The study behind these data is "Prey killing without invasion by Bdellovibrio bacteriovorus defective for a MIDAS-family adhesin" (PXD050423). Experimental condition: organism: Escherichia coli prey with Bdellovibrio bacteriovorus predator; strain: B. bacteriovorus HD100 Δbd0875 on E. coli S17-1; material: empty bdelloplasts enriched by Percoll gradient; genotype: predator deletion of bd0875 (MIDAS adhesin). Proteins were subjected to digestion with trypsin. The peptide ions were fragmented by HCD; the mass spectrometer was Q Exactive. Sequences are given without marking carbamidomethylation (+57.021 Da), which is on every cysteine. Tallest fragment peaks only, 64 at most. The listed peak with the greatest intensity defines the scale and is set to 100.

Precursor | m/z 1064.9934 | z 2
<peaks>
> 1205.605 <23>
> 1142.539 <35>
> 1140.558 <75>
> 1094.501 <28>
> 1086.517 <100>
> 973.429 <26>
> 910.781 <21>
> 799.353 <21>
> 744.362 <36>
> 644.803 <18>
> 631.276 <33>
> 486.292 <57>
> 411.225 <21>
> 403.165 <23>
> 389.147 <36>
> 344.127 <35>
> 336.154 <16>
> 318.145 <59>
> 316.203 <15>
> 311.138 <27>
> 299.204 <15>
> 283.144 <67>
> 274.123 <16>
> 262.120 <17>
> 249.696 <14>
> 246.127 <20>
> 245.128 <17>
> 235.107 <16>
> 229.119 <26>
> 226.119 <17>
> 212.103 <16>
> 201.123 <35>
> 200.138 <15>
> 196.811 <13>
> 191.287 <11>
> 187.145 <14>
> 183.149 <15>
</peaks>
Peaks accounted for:
* 201.123 = a2
* 229.119 = b2
* 318.145 = int. TAY-H2O
* 336.154 = int. TAY
* 389.147 = b3
* 403.165 = int. ECL
* 631.276 = b5
* 744.362 = b6
* 973.429 = b8
* 1086.517 = b9
Proposed sequence: VECLELDNLMETAYATAVS - 0.85
Mods: only the fixed ones
Monoisotopic mass: 2127.9704 Da
Mass error: +0.9 ppm
Matched intensity: 37%
Cleavages seen: 6 of 18
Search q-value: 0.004
Precursor neutral mass: 2127.972 Da
Specificity: one end was not made by the enzyme
Residues whose order the peaks leave open: V1-E2, L4-E5, D7-N8, M10-S19